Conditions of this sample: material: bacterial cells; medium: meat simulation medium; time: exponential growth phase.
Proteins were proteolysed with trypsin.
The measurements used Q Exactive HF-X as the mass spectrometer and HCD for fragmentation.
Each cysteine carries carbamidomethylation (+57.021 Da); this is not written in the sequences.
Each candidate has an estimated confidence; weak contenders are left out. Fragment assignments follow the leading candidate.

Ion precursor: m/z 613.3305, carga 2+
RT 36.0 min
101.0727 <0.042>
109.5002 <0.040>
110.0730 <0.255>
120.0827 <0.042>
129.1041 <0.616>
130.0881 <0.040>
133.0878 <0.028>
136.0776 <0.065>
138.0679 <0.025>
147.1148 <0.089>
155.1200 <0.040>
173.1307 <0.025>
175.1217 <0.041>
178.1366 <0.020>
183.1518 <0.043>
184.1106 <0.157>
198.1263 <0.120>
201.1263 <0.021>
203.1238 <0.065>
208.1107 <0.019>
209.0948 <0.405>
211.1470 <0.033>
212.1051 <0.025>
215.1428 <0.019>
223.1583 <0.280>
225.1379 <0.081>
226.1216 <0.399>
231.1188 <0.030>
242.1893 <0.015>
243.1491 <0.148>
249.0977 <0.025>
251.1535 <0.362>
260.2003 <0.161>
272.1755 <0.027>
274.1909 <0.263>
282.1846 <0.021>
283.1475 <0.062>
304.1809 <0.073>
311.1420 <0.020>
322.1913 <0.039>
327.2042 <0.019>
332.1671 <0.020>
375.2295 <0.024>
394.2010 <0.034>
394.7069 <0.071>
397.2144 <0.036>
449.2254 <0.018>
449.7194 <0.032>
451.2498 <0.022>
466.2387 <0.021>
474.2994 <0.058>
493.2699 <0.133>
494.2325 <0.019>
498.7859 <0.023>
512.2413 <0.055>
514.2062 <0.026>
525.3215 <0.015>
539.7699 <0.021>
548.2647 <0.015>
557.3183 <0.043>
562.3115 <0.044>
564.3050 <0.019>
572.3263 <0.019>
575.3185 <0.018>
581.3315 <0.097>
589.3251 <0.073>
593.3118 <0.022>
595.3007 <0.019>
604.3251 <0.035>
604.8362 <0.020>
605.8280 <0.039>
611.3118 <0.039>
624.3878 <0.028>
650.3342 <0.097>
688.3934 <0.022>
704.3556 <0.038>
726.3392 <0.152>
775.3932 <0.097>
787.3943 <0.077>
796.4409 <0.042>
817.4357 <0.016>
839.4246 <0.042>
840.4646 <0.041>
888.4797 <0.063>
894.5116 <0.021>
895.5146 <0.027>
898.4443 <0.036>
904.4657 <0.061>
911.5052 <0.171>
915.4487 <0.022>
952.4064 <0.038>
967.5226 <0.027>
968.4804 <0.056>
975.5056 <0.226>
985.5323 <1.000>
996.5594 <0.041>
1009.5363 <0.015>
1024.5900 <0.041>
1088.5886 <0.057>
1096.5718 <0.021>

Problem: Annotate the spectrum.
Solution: imm(H) at 110.07, y1 at 175.12, a2 at 223.16, b2 at 251.15, y2 at 272.18, b3-H2O at 304.18, b3 at 322.19, y5-CH4SO at 525.32, precursor-CH4SO 2+ at 581.33, y5 at 589.33, precursor-H2O 2+ at 604.33, y6 at 688.39, y7 at 817.44, y8-CH4SO at 840.46, y8 at 904.47, y9-CH4SO at 911.51, y9 at 975.51, y10-CH4SO at 1024.59, y10 at 1088.59

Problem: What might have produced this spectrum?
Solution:
#1 HLASEVGM(+15.99)LPR	very high
Likely interfering peptide: VMTVGDHQLVK/2 at m/z 613.84, with y1 at 147.11, b2 at 231.12, b3 at 332.17, y5 at 624.39, y7 at 796.44, y8 at 895.51, y9 at 996.56